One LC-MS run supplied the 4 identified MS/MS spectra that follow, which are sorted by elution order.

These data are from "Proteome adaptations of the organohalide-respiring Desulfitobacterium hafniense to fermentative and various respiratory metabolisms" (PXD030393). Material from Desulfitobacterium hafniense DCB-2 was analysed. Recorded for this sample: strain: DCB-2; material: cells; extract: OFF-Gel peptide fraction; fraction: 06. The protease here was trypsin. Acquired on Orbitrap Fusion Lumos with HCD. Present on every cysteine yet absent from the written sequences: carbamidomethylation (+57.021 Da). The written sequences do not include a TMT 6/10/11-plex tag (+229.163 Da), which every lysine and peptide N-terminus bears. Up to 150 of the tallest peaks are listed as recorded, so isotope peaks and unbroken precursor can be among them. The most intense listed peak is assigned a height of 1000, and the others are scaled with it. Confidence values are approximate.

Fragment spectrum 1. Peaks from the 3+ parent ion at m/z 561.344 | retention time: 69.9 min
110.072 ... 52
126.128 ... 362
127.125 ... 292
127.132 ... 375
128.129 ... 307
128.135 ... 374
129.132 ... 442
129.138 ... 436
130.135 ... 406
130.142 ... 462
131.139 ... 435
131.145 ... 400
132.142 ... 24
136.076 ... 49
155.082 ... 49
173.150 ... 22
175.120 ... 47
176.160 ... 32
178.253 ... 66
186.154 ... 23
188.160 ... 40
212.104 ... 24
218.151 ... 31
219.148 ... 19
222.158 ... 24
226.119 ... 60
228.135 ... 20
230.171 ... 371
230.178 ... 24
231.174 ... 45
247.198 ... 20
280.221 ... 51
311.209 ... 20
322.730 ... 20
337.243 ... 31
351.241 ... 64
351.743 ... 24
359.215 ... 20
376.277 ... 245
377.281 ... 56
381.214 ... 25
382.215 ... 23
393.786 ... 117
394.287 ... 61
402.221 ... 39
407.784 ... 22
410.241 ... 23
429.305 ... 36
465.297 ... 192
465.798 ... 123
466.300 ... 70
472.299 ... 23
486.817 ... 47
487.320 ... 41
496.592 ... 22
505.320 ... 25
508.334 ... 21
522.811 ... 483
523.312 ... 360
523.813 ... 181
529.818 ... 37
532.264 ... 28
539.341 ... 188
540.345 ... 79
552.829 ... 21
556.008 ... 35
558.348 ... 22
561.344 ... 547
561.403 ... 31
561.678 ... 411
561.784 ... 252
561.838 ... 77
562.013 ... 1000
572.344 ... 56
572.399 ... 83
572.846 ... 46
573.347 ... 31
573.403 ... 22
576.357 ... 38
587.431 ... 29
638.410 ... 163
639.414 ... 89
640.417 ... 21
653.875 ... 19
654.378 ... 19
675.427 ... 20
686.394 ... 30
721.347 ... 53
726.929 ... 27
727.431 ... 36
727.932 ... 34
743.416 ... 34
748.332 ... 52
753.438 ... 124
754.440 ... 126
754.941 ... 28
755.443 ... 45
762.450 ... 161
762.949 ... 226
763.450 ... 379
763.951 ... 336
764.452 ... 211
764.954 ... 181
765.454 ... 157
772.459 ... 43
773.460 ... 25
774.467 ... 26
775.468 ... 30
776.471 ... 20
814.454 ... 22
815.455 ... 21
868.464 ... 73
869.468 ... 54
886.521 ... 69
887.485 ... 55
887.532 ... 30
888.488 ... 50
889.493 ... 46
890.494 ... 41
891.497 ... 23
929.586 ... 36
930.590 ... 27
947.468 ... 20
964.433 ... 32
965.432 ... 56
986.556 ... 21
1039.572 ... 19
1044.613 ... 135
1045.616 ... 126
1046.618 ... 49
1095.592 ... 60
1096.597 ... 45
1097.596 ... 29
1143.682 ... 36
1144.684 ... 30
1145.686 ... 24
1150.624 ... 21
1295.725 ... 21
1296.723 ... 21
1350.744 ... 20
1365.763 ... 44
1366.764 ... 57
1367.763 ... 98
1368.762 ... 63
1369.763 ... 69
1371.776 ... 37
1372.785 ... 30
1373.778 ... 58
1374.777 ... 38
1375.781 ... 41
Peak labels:
376.277 → y1
539.341 → y2
638.410 → y3
753.438 → y4
868.464 → y5
1095.592 → y8
587.431 → b1
322.730 → b2++
351.241 → b3++
407.784 → b4++
929.586 → b5
465.297 → b5++
1044.613 → b6
522.811 → b6++
1143.682 → b7
572.344 → b7++
653.875 → b8++
561.344 → p+++
228.135 → int. GGI
136.076 → imm(Y)
230.171 → intact tag
126.128 → reporter
127.125 → reporter
127.132 → reporter
128.129 → reporter
128.135 → reporter
129.132 → reporter
129.138 → reporter
130.135 → reporter
130.142 → reporter
131.139 → reporter
131.145 → reporter
132.142 → reporter 13C
231.174 → intact tag 13C
351.743 → b3++ 13C
377.281 → y1 13C
465.798 → b5++ 13C
466.300 → b5++ 13C2
523.312 → b6++ 13C
523.813 → b6++ 13C2
540.345 → y2 13C
561.678 → p+++ 13C
572.846 → b7++ 13C
573.347 → b7++ 13C2
639.414 → y3 13C
640.417 → y3 13C2
654.378 → b8++ 13C
869.468 → y5 13C
930.590 → b5 13C
1045.616 → b6 13C
1046.618 → b6 13C2
1096.597 → y8 13C
1097.596 → y8 13C2
1144.684 → b7 13C
1145.686 → b7 13C2
Sequences that fit:
* KGGIDDVYK | near certain, 99%

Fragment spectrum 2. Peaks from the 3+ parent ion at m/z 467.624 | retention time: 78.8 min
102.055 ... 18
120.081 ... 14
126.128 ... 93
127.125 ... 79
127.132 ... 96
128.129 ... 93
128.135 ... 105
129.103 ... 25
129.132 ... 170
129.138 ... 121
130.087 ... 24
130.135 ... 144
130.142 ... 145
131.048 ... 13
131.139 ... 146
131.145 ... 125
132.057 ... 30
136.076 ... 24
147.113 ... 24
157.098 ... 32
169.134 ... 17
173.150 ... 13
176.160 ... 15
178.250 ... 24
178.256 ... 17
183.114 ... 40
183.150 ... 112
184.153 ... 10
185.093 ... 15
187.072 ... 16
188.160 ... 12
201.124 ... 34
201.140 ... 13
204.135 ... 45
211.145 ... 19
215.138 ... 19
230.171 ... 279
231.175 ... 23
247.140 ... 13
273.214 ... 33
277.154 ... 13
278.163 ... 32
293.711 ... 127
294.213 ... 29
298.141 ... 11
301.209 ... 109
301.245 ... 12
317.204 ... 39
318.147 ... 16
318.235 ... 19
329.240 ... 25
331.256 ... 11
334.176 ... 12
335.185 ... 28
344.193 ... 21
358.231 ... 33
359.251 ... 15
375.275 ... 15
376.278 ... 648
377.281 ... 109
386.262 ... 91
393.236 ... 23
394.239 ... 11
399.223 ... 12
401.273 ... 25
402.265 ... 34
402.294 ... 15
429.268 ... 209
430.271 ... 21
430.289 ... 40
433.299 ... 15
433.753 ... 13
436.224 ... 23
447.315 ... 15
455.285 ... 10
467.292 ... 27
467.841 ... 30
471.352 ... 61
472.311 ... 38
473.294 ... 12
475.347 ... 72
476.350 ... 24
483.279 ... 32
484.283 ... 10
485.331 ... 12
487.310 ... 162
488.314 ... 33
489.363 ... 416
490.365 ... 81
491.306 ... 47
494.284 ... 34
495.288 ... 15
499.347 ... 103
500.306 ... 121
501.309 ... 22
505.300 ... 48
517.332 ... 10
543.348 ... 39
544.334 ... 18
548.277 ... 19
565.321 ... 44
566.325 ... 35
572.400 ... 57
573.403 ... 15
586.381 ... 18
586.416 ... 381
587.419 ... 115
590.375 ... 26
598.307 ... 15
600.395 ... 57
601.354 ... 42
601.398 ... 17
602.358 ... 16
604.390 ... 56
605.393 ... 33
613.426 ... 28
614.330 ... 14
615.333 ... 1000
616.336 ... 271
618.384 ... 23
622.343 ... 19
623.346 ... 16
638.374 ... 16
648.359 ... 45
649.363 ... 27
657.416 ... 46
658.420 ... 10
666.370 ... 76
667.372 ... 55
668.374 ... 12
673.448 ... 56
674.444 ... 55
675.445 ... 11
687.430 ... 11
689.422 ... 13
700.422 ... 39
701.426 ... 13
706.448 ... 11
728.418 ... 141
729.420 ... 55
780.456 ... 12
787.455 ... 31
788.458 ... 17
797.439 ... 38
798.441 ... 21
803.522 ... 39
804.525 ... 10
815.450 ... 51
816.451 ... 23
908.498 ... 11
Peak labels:
376.278 → y1
489.363 → y2
586.416 → y3
293.711 → y3++
673.448 → y4
301.209 → b1
429.268 → b2
500.306 → b3
615.333 → b4
728.418 → b5
815.450 → b6
359.251 → y1-NH3
471.352 → y2-H2O
483.279 → b3-NH3
598.307 → b4-NH3
797.439 → b6-H2O
273.214 → a1
401.273 → a2
472.311 → a3
700.422 → a5
787.455 → a6
157.098 → int. SP-CO
183.114 → int. LS-H2O
183.150 → int. PL-CO
185.093 → int. SP
187.072 → int. AD
201.124 → int. LS
211.145 → int. PL
230.171 → intact tag
126.128 → reporter
127.125 → reporter
127.132 → reporter
128.129 → reporter
128.135 → reporter
129.132 → reporter
129.138 → reporter
130.135 → reporter
130.142 → reporter
131.139 → reporter
131.145 → reporter
184.153 → int. PL-CO 13C
231.175 → intact tag 13C
294.213 → y3++ 13C
377.281 → y1 13C
430.271 → b2 13C
484.283 → b3-NH3 13C
490.365 → y2 13C
501.309 → b3 13C
587.419 → y3 13C
616.336 → b4 13C
701.426 → a5 13C
729.420 → b5 13C
788.458 → a6 13C
798.441 → b6-H2O 13C
816.451 → b6 13C
Sequences that fit:
* AQADLSPLK | near certain, 99%

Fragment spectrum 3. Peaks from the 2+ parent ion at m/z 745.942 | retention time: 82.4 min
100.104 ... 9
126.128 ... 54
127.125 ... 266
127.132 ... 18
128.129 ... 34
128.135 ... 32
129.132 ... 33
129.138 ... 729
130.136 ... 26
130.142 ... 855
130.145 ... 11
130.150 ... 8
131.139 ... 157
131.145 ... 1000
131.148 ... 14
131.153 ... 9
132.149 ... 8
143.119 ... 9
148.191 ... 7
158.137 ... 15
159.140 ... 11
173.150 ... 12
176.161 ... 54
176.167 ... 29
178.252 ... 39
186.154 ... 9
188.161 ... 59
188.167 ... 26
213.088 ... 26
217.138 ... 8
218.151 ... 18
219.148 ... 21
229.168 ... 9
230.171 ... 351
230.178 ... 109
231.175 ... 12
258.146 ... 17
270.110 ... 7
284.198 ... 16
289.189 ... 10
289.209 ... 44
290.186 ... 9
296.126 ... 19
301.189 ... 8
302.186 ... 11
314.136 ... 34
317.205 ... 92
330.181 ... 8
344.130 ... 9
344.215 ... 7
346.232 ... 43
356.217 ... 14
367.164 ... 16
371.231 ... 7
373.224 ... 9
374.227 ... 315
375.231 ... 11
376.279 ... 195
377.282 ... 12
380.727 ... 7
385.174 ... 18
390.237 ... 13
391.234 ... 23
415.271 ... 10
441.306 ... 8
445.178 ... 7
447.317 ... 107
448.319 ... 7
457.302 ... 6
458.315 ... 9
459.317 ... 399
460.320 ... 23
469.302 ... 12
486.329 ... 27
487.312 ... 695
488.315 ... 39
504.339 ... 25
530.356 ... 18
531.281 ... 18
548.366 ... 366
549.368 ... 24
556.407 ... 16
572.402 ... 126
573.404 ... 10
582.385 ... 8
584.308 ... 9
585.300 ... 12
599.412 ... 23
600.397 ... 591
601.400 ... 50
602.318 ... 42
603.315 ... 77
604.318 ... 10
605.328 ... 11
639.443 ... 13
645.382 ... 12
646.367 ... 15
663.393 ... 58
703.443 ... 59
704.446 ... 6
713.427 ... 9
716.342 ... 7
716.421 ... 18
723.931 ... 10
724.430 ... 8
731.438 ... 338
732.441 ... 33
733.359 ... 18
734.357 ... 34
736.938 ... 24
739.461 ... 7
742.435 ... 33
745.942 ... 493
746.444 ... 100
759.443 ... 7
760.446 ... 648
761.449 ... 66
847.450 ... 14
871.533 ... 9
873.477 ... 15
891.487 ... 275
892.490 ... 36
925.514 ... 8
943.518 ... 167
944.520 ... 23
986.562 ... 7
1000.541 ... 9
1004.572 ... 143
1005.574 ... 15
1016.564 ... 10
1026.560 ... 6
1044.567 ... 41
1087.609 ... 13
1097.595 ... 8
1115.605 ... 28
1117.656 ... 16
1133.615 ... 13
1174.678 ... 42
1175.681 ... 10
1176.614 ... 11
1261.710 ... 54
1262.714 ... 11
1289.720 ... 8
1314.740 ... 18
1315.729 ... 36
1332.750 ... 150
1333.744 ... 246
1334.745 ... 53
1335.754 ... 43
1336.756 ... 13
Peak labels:
376.279 → y1
447.317 → y2
548.366 → y3
663.393 → y4
760.446 → y5
380.727 → y5++
891.487 → y6
1004.572 → y7
1117.656 → y8
1174.678 → y9
317.205 → b1
374.227 → b2
487.312 → b3
600.397 → b4
731.438 → b5
943.518 → b7
1044.567 → b8
1115.605 → b9
530.356 → y3-H2O
645.382 → y4-H2O
646.367 → y4-NH3
742.435 → y5-H2O
873.477 → y6-H2O
986.562 → y7-H2O
356.217 → b2-H2O
469.302 → b3-H2O
582.385 → b4-H2O
713.427 → b5-H2O
925.514 → b7-H2O
1026.560 → b8-H2O
1097.595 → b9-H2O
289.209 → a1
346.232 → a2
459.317 → a3
572.402 → a4
703.443 → a5
1087.609 → a9
736.938 → p-H2O++
745.942 → p++
213.088 → int. PD
284.198 → int. GII
296.126 → int. PDT-H2O
314.136 → int. PDT
344.130 → int. MPD
385.174 → int. PDTA
445.178 → int. MPDT
230.171 → intact tag
126.128 → reporter
127.125 → reporter
127.132 → reporter
128.129 → reporter
128.135 → reporter
129.132 → reporter
129.138 → reporter
130.136 → reporter
130.142 → reporter
130.145 → reporter
131.139 → reporter
131.145 → reporter
131.148 → reporter
132.149 → reporter 13C
231.175 → intact tag 13C
375.231 → b2 13C
377.282 → y1 13C
448.319 → y2 13C
460.320 → a3 13C
488.315 → b3 13C
549.368 → y3 13C
573.404 → a4 13C
601.400 → b4 13C
704.446 → a5 13C
732.441 → b5 13C
746.444 → p++ 13C
761.449 → y5 13C
892.490 → y6 13C
944.520 → b7 13C
1005.574 → y7 13C
1175.681 → y9 13C
Sequences that fit:
* SGIIMPDTAK | near certain, 99%

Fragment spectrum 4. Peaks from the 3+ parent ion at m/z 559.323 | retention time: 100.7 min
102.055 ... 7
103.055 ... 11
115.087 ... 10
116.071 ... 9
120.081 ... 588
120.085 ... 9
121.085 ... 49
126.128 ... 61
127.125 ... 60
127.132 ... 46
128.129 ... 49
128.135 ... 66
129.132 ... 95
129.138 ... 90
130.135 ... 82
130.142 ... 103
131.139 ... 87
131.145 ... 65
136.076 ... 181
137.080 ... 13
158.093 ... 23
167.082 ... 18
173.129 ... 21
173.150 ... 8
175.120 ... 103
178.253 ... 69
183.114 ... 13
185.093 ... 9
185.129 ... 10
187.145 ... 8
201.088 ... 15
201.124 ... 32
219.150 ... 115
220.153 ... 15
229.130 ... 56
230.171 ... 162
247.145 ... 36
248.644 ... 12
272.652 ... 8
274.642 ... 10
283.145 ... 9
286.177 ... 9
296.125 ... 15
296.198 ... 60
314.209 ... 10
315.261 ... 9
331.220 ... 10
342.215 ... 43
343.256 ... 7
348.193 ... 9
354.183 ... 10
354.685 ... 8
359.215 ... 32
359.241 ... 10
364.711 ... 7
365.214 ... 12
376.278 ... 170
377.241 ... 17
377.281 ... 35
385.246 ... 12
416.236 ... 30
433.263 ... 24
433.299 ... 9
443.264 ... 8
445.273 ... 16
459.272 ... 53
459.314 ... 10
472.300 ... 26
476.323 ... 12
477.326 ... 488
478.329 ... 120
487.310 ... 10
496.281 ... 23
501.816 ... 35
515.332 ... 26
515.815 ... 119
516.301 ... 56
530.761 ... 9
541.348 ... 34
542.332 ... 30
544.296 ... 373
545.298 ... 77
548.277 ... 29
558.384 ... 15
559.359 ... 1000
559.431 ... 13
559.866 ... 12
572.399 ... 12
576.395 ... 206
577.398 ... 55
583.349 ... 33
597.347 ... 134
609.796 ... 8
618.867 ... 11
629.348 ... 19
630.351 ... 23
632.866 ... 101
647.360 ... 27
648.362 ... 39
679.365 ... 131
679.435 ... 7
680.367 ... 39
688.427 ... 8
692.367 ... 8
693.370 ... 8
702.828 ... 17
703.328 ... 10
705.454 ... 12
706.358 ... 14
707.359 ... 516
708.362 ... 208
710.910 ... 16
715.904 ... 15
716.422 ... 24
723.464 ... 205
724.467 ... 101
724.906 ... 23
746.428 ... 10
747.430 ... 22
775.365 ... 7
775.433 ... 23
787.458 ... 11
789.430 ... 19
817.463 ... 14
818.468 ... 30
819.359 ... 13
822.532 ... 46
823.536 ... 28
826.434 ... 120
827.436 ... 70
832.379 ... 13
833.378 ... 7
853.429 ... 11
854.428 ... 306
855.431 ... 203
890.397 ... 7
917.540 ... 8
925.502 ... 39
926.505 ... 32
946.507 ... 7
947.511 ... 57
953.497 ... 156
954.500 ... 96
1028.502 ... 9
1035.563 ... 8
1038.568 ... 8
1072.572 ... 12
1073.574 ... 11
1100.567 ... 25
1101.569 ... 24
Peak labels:
376.278 → y1
477.326 → y2
576.395 → y3
723.464 → y4
822.532 → y5
359.215 → b1
416.236 → b2
544.296 → b3
707.359 → b4
854.428 → b5
953.497 → b6
1100.567 → b7
459.314 → y2-H2O
558.384 → y3-H2O
705.454 → y4-H2O
331.220 → a1
516.301 → a3
679.365 → a4
826.434 → a5
925.502 → a6
1072.572 → a7
173.129 → int. VT-CO
183.114 → int. VT-H2O
201.124 → int. VT
219.150 → int. FV-CO
247.145 → int. FV
348.193 → int. FVT
102.055 → imm(E)
120.081 → imm(F)
136.076 → imm(Y)
230.171 → intact tag
126.128 → reporter
127.125 → reporter
127.132 → reporter
128.129 → reporter
128.135 → reporter
129.132 → reporter
129.138 → reporter
130.135 → reporter
130.142 → reporter
131.139 → reporter
131.145 → reporter
121.085 → imm(F) 13C
137.080 → imm(Y) 13C
220.153 → int. FV-CO 13C
377.281 → y1 13C
478.329 → y2 13C
545.298 → b3 13C
577.398 → y3 13C
680.367 → a4 13C
708.362 → b4 13C
724.467 → y4 13C
823.536 → y5 13C
827.436 → a5 13C
855.431 → b5 13C
926.505 → a6 13C
954.500 → b6 13C
1073.574 → a7 13C
1101.569 → b7 13C
Sequences that fit:
* EGQYFVFVTK | near certain, 99%